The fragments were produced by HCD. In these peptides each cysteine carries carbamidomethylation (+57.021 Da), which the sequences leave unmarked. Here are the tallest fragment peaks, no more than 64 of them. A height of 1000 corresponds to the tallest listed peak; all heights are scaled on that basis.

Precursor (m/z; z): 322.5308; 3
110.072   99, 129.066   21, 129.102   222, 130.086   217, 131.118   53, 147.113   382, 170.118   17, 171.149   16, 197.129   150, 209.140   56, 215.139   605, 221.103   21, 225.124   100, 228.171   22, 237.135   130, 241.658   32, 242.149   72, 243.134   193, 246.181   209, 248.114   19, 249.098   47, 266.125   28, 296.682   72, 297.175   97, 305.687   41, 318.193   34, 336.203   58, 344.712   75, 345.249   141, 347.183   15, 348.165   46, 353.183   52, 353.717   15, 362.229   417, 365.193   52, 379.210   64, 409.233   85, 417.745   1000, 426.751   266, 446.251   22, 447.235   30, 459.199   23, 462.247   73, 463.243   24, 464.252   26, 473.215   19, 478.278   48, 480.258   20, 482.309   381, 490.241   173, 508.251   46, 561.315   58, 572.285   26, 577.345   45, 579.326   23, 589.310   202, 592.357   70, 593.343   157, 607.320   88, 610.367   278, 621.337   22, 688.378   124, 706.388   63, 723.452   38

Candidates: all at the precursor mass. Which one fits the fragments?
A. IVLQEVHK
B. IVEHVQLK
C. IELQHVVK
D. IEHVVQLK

Candidate C. The number of matched b and y ions is 2 for A, 3 for B, 12 for C and 6 for D.

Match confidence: 99%
Fragment matches: y1 147.11, y2 246.18, y3 345.25, y4 482.31, y4^2+ 241.66, y5 610.37, y5^2+ 305.69, y6 723.45, y6^2+ 362.23, y7^2+ 426.75, b2 243.13, b5 621.34, y1-18 129.10, y1-17 130.09, y2-18 228.17, y5-17 593.34, y5-17^2+ 297.18, y6-17^2+ 353.72, y7-18^2+ 417.75, b2-18 225.12, a2 215.14, internal HV-28 209.14, internal HV 237.14, internal LQ 242.15, internal QH 266.13, internal HVV 336.20, internal QHV 365.19, internal LQH 379.21, internal LQHV 478.28, internal ELQH 508.25, immonium H 110.07